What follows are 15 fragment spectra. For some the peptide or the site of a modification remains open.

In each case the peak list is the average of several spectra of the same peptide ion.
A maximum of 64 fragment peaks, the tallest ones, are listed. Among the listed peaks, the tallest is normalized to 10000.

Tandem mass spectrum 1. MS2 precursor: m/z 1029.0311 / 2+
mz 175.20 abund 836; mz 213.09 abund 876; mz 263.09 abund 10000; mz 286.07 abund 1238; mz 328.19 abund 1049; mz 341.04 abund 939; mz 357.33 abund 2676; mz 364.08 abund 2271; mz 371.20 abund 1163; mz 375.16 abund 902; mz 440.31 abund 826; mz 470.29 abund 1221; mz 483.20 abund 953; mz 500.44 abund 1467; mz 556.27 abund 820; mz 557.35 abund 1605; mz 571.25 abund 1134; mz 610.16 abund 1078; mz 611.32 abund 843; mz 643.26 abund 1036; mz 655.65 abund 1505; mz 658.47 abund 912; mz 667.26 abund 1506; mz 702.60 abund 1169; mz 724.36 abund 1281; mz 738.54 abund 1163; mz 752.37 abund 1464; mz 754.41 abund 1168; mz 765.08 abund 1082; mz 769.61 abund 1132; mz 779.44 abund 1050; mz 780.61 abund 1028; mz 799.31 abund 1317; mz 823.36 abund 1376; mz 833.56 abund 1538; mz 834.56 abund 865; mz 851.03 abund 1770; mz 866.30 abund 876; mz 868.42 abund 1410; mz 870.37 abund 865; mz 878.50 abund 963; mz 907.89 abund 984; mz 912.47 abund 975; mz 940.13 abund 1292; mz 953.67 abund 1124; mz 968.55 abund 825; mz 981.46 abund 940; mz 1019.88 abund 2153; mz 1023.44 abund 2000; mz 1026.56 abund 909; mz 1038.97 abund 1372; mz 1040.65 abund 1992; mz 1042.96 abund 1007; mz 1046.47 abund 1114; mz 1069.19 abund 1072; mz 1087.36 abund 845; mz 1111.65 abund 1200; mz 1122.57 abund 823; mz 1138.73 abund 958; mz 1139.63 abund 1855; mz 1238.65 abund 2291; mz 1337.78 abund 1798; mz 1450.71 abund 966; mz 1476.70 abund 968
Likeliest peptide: AVDAINAGQEAVVVLDQTPF (prob. 99%)
Chemical formula: C91H145N23O31; Matched intensity: 38%; Protein match: Alanine--tRNA ligase (alaS, P00957)
Identified fragments: y2 263.09 | b4 357.33 | b13 1238.65 | y3 364.08 | parent-18(2+) 1019.88 | b11-17 1023.44 | b11 1040.65 | b12 1139.63 | b14 1337.78 | b9-17 823.36 | b3 286.07 | b5 470.29 | b15 1450.71 | b12-17 1122.57 | a6 556.27

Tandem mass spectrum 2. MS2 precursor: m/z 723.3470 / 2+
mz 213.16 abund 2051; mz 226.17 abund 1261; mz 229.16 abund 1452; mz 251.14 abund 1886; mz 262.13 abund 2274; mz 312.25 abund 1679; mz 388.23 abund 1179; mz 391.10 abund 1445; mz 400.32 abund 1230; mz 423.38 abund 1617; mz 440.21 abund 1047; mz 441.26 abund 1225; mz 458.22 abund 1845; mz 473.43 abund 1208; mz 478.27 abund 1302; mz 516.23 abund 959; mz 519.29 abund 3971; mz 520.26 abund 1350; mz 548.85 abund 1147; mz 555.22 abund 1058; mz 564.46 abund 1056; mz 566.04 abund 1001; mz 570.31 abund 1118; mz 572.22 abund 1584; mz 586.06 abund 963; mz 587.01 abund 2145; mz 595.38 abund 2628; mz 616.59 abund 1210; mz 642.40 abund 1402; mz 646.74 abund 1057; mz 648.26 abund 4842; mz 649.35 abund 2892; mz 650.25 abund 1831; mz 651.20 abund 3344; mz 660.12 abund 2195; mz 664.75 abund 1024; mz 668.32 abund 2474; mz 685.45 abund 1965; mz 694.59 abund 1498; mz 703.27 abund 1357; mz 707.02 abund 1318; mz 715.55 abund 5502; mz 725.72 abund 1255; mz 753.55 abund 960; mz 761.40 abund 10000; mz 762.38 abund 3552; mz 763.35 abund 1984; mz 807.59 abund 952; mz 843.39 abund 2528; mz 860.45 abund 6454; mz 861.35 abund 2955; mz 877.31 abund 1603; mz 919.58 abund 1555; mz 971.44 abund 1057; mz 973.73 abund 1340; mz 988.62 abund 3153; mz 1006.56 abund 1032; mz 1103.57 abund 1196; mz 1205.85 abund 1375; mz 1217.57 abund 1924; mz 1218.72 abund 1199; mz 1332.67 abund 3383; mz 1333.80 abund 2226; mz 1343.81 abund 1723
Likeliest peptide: INDN(+0.98)QVIEGAESR (prob. 50%); else IN(+0.98)DNQVIEGAESR (prob. 50%)
The doubt is over which residue is modified.
Protein match: 2,3,4,5-tetrahydropyridine-2,6-dicarboxylate N-succinyltransferase (dapD, P0A9D8)
Identified fragments for the leading candidate: y7 761.40 | y8 860.45 | y6 648.26 | y5 519.29 | y7 iso1 762.38 | y12 1332.67 | y9 988.62 | y8 iso1 861.35 | b6-17 668.32 | y2 262.13 | y12 iso1 1333.80 | b6 685.45 | b4 458.22 | y3 391.10 | y5 iso1 520.26 | b4-17 441.26 | y10 1103.57 | b4-18 440.21

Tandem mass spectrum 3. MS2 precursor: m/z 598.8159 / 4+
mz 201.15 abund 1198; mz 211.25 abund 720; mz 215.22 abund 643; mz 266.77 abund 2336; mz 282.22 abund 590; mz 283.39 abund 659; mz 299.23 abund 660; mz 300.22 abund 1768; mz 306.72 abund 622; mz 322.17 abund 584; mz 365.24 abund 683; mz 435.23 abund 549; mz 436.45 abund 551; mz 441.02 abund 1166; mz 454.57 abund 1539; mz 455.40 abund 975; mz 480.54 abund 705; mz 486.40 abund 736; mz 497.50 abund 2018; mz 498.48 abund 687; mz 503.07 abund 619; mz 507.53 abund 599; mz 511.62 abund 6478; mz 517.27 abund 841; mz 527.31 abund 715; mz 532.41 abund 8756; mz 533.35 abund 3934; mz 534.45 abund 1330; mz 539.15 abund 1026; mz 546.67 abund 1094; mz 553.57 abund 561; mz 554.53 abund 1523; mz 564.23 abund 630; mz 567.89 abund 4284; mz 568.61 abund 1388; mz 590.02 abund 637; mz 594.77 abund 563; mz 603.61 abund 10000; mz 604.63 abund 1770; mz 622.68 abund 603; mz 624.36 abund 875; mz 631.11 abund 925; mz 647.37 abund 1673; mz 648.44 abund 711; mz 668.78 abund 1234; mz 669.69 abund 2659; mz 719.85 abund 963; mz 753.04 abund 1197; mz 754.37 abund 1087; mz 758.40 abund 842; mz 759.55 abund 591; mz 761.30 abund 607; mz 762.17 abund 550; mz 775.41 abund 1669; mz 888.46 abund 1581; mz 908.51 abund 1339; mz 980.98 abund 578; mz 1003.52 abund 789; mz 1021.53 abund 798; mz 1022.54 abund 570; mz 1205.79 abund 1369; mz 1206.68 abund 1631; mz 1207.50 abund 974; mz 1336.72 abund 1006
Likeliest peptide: MNLQHHFLIAMPALQDPIFR (prob. 99%)
Chemical formula: C110H170N30O26S2; Matched intensity: 58%; Protein match: UPF0301 protein YqgE (yqgE, P0A8W5)
Identified fragments: b10(2+) 603.61 | y4 532.41 | b8(2+) 511.62 | b9(2+) 567.89 | y4 iso1 533.35 | y4(2+) 266.77 | y5 647.37 | y6 775.41 | y7 888.46 | b10 1205.79 | b7 908.51 | b11(2+) 668.78 | b13(2+) 753.04 | b11 1336.72 | b5 624.36 | y6-17 758.40 | b8 1021.53 | b8-18 1003.52 | y5 iso1 648.44 | y8(2+) 480.54 | b6 761.30 | y2 322.17 | b8 iso1 1022.54 | y3 435.23

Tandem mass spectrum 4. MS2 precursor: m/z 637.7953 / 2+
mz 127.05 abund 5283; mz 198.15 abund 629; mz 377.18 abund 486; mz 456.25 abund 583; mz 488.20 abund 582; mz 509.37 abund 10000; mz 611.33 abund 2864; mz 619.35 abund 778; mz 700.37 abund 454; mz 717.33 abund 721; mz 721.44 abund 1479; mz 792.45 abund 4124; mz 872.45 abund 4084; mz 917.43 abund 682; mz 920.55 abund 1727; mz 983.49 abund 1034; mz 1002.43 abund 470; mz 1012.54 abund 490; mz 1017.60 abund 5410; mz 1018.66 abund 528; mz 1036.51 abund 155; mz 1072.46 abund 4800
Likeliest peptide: AMAENFDLNLH (prob. 90%)
Chemical formula: C55H83N15O18S; Matched intensity: 27%; Protein match: PTS system galactitol-specific EIIC component (gatC, P69831)
Identified fragments: y9 1072.46 | y7 872.45 | y5 611.33 | y8-18 983.49

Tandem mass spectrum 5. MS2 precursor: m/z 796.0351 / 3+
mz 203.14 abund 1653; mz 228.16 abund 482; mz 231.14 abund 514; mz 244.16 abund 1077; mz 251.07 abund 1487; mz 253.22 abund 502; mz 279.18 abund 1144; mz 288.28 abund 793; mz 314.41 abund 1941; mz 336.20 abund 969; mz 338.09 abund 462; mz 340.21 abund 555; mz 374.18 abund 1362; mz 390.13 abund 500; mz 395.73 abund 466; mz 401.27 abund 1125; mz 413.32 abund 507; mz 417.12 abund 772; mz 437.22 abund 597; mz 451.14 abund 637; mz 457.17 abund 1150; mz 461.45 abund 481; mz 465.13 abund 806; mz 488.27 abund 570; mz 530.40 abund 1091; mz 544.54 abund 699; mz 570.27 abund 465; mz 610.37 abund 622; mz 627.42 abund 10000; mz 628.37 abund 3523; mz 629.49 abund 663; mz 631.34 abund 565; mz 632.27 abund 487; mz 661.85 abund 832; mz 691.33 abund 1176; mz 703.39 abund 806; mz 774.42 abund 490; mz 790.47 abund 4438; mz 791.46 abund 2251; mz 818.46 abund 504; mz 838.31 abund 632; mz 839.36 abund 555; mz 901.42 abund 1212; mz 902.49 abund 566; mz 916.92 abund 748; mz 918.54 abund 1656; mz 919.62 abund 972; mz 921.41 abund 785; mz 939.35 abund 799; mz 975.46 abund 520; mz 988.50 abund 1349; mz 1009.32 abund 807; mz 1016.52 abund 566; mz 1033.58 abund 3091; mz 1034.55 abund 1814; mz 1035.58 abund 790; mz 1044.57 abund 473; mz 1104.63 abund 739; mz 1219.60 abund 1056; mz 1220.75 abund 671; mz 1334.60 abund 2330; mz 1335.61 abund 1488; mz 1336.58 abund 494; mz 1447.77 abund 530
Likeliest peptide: FMGEPEFTIDN(+0.98)ADQYPEILR (prob. 99%)
Chemical formula: C107H156N24O36S; Matched intensity: 64%; Protein match: Glycine--tRNA ligase beta subunit (glyS, P00961)
Identified fragments: y5 627.42 | y6 790.47 | y5 iso1 628.37 | y8 1033.58 | y11 1334.60 | y6 iso1 791.46 | y5(2+) 314.41 | y7 918.54 | a2 251.07 | y7-17 901.42 | b6 691.33 | b2 279.18 | y3 401.27 | y4 530.40 | y10 1219.60 | y7 iso1 919.62 | b3 336.20 | b4 465.13 | b8 939.35 | y2 288.28 | b8-18 921.41 | y9 1104.63 | y10 iso1 1220.75 | b7 838.31 | a4 437.22 | y7-17 iso1 902.49 | y8-17 1016.52 | y12 1447.77 | y6(2+) 395.73

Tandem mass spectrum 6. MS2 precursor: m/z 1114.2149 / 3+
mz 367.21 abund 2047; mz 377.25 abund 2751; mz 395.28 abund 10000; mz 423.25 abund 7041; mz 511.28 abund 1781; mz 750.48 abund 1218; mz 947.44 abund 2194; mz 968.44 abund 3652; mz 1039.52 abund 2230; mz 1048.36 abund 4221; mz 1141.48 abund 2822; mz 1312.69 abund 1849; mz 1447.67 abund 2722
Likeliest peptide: DHGLPATDVYAMAQVEGAGKPLSNLQN(+0.98)GQMVK (prob. 50%); else DHGLPATDVYAMAQVEGAGKPLSN(+0.98)LQNGQMVK (prob. 10%)
The doubt is over which residue is modified.
Identified fragments for the leading candidate: a4 or b8-18(2+) 395.28 | b4 423.25 | y3 377.25 | y12-17 1312.69

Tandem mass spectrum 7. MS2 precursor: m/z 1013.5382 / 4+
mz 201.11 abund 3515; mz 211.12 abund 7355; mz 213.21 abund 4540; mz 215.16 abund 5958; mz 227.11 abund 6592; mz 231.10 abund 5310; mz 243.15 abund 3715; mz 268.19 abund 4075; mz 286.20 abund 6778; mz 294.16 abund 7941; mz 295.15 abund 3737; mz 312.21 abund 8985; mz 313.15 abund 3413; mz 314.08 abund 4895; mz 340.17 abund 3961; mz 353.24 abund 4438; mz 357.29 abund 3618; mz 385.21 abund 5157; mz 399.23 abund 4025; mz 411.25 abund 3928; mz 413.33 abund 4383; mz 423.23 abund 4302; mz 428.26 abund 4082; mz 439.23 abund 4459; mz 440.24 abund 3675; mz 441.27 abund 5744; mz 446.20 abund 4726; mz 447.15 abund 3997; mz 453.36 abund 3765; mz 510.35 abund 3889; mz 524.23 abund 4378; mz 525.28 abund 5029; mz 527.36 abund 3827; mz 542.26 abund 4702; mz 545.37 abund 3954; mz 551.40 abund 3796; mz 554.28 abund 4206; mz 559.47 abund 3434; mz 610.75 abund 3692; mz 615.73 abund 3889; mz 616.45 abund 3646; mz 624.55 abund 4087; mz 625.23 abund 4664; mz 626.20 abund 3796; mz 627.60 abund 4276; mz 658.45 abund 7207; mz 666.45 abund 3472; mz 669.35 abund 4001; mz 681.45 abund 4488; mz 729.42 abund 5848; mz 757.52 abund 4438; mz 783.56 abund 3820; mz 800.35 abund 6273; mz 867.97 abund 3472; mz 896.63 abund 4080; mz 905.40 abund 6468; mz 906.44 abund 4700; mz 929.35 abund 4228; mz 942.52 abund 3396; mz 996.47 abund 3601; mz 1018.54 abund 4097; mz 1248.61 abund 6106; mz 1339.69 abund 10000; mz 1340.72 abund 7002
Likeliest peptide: DVAVLN(+0.98)QLPLVQPEIVPVGATIDDTLPITVEAPEAC(+57.02)PR (prob. 60%)
Identified fragments: y12 1339.69 | y12 iso1 1340.72 | b3 286.20 | y7 800.35 | b2 215.16 | y6 729.42 | b4 385.21 | y8 929.35 | b3-18 268.19

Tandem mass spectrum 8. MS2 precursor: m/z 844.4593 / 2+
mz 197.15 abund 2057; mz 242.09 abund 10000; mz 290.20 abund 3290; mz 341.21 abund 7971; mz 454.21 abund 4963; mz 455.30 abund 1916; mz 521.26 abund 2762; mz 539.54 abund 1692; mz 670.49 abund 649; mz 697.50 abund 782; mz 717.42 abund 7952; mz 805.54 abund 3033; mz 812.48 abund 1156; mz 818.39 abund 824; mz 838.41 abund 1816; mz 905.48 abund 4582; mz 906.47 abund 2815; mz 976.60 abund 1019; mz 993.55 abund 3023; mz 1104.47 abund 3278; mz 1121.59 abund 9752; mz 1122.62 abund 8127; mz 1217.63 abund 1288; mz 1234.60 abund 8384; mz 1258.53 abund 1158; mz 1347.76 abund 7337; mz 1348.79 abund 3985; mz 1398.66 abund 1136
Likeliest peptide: GALVILESTSPVGSTEK (prob. 90%)
Chemical formula: C73H126N18O27; Matched intensity: 81%; Protein match: UDP-N-acetyl-D-mannosamine dehydrogenase (wecC, P27829)
Identified fragments: b3 242.09 | y11 1121.59 | y12 1234.60 | y11 iso1 1122.62 | b4 341.21 | y7 717.42 | y13 1347.76 | b5 454.21 | y9 905.48 | y13 iso1 1348.79 | y11-17 1104.47 | y9 iso1 906.47 | y5 521.26 | b5 iso1 455.30 | a6 539.54 | y12-17 1217.63

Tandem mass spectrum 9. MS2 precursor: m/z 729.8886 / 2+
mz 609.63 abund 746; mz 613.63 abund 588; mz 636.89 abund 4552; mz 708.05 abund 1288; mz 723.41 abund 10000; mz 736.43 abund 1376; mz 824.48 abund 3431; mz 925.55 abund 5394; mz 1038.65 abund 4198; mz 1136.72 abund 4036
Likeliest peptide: ADHPLTTPPPKER (prob. 90%)
Chemical formula: C64H103N19O20; Matched intensity: 81%; Protein match: NADH-quinone oxidoreductase subunit C/D (nuoC, P33599)
Identified fragments: y6 723.41 | y8 925.55 | y11(2+) 636.89 | y9 1038.65 | y7 824.48 | b7 736.43

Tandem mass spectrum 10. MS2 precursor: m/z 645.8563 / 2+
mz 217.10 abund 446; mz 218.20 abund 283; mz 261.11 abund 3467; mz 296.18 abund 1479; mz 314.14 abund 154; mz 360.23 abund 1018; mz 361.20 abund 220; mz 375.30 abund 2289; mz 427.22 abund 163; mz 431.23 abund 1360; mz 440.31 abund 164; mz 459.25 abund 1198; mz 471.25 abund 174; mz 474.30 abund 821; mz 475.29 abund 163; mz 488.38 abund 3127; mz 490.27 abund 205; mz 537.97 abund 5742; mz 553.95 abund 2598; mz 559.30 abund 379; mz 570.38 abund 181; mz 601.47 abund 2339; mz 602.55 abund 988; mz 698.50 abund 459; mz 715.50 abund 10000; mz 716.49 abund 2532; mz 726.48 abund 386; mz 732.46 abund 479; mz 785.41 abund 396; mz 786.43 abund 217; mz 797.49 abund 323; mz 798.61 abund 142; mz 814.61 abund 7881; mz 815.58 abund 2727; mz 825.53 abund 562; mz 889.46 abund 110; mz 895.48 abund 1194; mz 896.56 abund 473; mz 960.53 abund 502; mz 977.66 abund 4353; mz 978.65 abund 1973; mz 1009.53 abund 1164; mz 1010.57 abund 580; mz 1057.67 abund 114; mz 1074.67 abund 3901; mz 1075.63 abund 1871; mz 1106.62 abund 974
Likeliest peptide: ESPYVNLIVTR (prob. 99%)
Chemical formula: C58H95N15O18; Matched intensity: 76%; Protein match: D-methionine-binding lipoprotein MetQ (metQ, P28635)
Identified fragments: y6 715.50 | y7 814.61 | y9(2+) 537.97 | y8 977.66 | y9 1074.67 | y4 488.38 | y7 iso1 815.58 | y6 iso1 716.49 | y5 601.47 | y3 375.30 | y8 iso1 978.65 | y9 iso1 1075.63 | b3-18 296.18 | b4-18 459.25 | y5 iso1 602.55 | y8-17 960.53 | y6-17 698.50 | b2 217.10 | b7-18 785.41 | b5-17 559.30 | y7-17 797.49 | y7-17 iso1 798.61 | y9-17 1057.67

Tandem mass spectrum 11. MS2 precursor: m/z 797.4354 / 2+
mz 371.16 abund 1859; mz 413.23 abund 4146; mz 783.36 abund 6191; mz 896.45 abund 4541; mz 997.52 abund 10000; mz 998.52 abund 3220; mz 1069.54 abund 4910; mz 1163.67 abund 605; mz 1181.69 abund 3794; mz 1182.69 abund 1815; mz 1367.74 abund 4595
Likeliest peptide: ILDALATLSFNYPR (prob. 90%)
Chemical formula: C74H116N18O21; Matched intensity: 85%; Protein match: Membrane-bound lytic murein transglycosylase B (mltB, P41052)
Identified fragments: y8 997.52 | y6 783.36 | y12 1367.74 | y7 896.45 | b4 413.23 | y10 1181.69 | y8 iso1 998.52 | y10 iso1 1182.69 | y10-18 1163.67

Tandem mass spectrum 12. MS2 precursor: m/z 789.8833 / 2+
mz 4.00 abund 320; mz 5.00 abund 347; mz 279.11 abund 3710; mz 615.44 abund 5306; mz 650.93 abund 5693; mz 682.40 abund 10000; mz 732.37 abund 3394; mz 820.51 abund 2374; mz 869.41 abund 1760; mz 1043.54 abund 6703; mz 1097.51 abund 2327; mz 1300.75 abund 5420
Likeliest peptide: FMAADSHHSIVHAR (prob. 90%)
Chemical formula: C68H103N23O19S; Matched intensity: 86%; Protein match: Sodium/proline symporter (putP, P07117)
Identified fragments: y6 682.40 | y9 1043.54 | y12(2+) 650.93 | y12 1300.75 | y11(2+) 615.44 | b2 279.11 | b10 1097.51 | a8 869.41

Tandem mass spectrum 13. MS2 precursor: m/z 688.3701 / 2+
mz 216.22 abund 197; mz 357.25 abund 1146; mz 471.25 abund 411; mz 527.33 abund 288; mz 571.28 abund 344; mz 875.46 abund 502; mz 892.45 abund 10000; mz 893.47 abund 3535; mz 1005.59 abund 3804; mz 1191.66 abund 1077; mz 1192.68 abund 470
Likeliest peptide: IAWLGGQSSSLTR (prob. 90%)
Chemical formula: C60H98N18O19; Matched intensity: 89%; Protein match: Maltose regulon regulatory protein MalI (malI, P18811)
Identified fragments: y9 892.45 | y10 1005.59 | y9 iso1 893.47 | y11 1191.66 | y9-17 875.46 | y11 iso1 1192.68

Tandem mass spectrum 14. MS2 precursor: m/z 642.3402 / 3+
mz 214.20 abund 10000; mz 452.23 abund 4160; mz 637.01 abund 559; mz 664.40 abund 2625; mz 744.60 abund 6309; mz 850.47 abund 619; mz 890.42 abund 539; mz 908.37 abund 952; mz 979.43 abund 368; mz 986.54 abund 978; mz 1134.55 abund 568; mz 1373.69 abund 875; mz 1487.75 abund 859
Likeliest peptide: QIPVDIC(+57.02)NHALLVGYGR (prob. 60%)
Identified fragments: a2 214.20 | y13(2+) 744.60 | y4 452.23 | y6 664.40 | y13 1487.75

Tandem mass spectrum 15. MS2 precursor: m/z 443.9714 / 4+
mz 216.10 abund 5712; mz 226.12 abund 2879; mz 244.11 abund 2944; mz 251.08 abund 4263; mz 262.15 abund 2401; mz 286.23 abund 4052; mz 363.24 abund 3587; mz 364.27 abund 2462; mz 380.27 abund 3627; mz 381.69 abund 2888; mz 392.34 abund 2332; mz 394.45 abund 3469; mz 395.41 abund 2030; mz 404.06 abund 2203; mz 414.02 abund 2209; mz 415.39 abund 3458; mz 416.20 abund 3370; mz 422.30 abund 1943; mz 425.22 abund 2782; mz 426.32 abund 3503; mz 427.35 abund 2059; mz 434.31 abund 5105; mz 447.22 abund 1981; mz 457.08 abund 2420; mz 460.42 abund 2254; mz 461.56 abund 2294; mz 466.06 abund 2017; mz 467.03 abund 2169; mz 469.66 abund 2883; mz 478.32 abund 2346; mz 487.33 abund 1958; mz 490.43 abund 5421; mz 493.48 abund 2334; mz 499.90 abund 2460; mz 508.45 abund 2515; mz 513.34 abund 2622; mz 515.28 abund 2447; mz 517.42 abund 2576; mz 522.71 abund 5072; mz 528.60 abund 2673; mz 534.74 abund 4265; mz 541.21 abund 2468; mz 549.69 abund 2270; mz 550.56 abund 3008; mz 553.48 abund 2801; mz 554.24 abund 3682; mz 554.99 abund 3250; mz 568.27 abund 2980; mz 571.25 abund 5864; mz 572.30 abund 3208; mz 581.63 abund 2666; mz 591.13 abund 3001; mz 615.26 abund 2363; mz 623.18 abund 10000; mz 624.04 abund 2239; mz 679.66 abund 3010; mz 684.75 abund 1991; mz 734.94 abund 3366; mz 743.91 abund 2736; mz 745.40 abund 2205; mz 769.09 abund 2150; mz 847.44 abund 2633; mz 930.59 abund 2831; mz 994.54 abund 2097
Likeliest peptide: ATNELHLM(+15.99)YLHATDK (prob. 99%)
Chemical formula: C77H121N21O25S; Matched intensity: 26%; Protein match: Bifunctional glutathionylspermidine synthetase/amidase (gss, P0AES0)
Identified fragments: y10(2+) 623.18 | y5 571.25 | y4 434.31 | y5(2+) 286.23 | y9(2+) 554.24 | y3 363.24 | y11(2+) 679.66 | y14(3+) 568.27 | y2-18 244.11 | y12(2+) 743.91 | y7 847.44 | y2 262.15 | y8 994.54

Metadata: Taxon: Escherichia coli. MS/MS fragmentation: HCD. Expect fragment mass errors of up to 0.5 m/z.